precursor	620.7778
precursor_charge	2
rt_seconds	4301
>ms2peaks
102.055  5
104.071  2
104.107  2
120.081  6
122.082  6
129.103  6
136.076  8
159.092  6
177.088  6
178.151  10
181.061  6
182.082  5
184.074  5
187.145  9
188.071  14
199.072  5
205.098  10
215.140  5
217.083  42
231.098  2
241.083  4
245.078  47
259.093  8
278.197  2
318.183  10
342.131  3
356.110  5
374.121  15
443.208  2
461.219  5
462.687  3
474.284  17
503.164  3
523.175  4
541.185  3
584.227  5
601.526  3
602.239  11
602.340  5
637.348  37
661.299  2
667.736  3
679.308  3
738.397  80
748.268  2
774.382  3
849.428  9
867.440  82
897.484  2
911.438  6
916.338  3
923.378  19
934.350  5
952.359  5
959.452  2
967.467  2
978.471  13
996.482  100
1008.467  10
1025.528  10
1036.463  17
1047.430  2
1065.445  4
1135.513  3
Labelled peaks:
  205.098 y1
  318.183 y2
  474.284 y3
  637.348 y4
  738.397 y5
  867.440 y6
  996.482 y7
  245.078 b2
  374.121 b3
  503.164 b4
  923.378 b7
  1036.463 b8
  849.428 y6-H2O
  978.471 y7-H2O
  356.110 b3-H2O
  217.083 a2
  1008.467 a8
  231.098 internal-ET
  241.083 internal-EE-H2O
  259.093 internal-EE
  102.055 immonium E
  136.076 immonium Y
  159.092 immonium W
Assignment: DEEETYRLW
Probability correct: 0.99
Molecular formula: C55H77N13O20
Theoretical neutral mass: 1239.5408 Da
Precursor mass error: +0.2 ppm
Bond coverage: 7 of 8
From protein: DNA-directed RNA polymerases I, II, and III subunit RPABC1 (POLR2E, P19388)
Residues the ladder does not order: D1-E2

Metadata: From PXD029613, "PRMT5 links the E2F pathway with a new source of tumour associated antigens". Sample species: Homo sapiens. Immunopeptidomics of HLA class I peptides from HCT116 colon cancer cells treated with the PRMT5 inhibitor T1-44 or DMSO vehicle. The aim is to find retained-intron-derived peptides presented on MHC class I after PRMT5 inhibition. Recorded for this sample: strain: HCT116; material: colon cancer cells. There was no protease digestion in this experiment. Instrument: Orbitrap Fusion Lumos.